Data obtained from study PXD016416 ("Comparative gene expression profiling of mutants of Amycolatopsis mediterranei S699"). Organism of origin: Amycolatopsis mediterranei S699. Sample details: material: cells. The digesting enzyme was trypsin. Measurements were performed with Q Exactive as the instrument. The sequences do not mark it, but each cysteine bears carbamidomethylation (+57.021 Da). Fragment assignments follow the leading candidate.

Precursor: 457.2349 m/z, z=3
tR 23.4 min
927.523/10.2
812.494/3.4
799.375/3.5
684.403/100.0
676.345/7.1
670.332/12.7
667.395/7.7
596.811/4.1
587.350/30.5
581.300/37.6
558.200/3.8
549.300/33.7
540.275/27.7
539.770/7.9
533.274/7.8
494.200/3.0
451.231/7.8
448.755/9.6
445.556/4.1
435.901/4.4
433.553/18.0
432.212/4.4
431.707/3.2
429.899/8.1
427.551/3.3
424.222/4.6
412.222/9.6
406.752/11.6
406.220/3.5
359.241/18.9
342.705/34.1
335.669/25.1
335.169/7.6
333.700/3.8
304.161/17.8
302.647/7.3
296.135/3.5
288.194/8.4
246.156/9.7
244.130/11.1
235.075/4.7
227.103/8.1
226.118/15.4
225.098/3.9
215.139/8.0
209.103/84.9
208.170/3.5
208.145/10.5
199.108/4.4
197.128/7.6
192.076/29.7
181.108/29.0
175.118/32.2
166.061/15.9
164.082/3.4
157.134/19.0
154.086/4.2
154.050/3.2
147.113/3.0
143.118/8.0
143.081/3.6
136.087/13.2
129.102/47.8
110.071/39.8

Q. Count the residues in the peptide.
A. It contains 12 residues.

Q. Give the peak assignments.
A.
175.118 y1
246.156 y2
359.241 y3
587.350 y5
684.403 y6
342.705 y6++
812.494 y7
406.752 y7++
927.523 y8
581.300 y10++
433.553 y11+++
209.103 b2
296.135 b3
558.200 b5
333.700 y6-H2O++
549.300 y10-CH4SO++
494.200 b5-CH4SO
181.108 a2
435.901 prec-CH4SO+++
451.231 prec-H2O+++
199.108 int. PE-CO
225.098 int. HS
227.103 int. PE
235.075 int. SM(+15.99)
244.130 int. DK
110.071 immonium H

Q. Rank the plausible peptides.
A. AHSM(+15.99)DKPEVIAR
Estimated confidence: 99%